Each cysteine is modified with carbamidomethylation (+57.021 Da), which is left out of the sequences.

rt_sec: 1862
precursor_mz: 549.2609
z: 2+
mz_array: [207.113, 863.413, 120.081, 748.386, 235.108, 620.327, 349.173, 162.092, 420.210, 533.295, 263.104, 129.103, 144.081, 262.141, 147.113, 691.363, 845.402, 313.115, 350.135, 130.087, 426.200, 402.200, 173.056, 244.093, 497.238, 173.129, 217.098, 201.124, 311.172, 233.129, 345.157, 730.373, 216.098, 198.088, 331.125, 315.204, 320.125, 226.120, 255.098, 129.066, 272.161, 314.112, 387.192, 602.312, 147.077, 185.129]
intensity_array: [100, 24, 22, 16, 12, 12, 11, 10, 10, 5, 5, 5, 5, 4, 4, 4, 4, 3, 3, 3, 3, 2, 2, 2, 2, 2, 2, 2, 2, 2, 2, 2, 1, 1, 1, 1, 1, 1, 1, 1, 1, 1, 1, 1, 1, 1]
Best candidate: SFDGASLASDK - confident, 99%
Chemical formula: C46H72N12O19 | Monoisotopic mass: 1096.5037 Da | Precursor mass error: +3.3 ppm | Source protein: GRAM domain-containing protein 2B (GRAMD2B, Q96HH9) | Organism: Homo sapiens | Observed mass: 1096.507 Da
Fragment annotation: imm F 120.081, internal GA 129.066, y1-H2O+ 129.103, y1-NH3+ 130.087, y1+ 147.113, internal DG 173.056, internal SL-CO 173.129, internal LA 185.129, internal GAS-H2O 198.088, internal SL 201.124, a2+ 207.113, internal GAS 216.098, b2-H2O+ 217.098, b2+ 235.108, internal DGA 244.093, y2+ 262.141, internal FD 263.104, internal ASL 272.161, internal FDG 320.125, internal DGAS 331.125, y3+ 349.173, b3+ 350.135, y4-H2O+ 402.200, y4+ 420.210, y5+ 533.295, y6-H2O+ 602.312, y6+ 620.327, y7+ 691.363, y8-H2O+ 730.373, y8+ 748.386, y9-H2O+ 845.402, y9+ 863.413

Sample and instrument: Biological source: Homo sapiens. The method of fragmentation was HCD.